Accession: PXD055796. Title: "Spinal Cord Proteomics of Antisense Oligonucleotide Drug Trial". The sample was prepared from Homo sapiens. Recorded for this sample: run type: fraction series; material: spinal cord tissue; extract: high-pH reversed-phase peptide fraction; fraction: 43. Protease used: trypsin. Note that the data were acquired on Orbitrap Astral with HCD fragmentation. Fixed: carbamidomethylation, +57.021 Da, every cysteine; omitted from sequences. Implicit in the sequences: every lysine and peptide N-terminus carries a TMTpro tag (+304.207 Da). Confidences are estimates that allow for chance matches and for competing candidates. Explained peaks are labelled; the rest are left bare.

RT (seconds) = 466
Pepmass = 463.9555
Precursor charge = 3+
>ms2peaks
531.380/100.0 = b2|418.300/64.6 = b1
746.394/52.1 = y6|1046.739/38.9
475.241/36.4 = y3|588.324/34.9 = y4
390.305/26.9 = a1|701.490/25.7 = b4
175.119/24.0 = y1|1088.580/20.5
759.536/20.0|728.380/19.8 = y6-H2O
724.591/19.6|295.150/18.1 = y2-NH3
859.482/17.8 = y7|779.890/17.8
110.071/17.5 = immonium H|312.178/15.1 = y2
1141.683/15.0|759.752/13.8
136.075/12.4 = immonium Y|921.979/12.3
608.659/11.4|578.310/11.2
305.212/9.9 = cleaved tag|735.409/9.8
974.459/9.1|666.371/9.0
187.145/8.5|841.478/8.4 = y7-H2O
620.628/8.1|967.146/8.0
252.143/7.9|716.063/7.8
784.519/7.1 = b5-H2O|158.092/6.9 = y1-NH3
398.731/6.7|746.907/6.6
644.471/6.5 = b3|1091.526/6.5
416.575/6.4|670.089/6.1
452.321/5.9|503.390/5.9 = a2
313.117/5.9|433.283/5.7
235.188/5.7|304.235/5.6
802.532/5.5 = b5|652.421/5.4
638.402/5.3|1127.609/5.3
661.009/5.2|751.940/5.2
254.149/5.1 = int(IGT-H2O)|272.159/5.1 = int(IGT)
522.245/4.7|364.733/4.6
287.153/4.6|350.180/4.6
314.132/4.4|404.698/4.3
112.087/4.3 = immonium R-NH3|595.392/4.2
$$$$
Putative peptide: LLIGTLYHR
Match confidence: confident, 99%
Modifications: only the fixed ones | Error: -1.3 ppm | Explained intensity: 59% | Source protein: Serum paraoxonase/arylesterase 2 (PON2, Q15165) | Position in protein: 340-348 | Protein's organism: Homo sapiens | Neutral mass: 1388.845 Da